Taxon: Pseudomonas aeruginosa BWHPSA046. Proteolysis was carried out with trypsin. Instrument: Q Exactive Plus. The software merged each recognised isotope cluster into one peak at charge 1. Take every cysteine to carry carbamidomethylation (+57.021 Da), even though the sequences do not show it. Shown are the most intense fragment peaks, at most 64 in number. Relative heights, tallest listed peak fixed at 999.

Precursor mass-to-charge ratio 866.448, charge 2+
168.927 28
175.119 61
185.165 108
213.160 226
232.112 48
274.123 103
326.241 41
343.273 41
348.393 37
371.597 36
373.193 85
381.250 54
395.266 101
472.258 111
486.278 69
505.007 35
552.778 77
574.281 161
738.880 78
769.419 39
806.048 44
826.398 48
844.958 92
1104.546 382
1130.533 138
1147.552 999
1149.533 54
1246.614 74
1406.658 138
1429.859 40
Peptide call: VLICVPCK[Carbamyl]STQVER, unlikely, 35%; anything else, likely, 65%
Neutral mass: 1730.881 Da
Marked peaks: [(175.119, "y1"), (1147.552, "y9"), (574.281, "y9++"), (1246.614, "y10"), (1406.658, "y11"), (213.160, "b2"), (326.241, "b3"), (486.278, "b4"), (1130.533, "y9-NH3"), (185.165, "a2"), (274.123, "int(IC)"), (373.193, "int(ICV)")]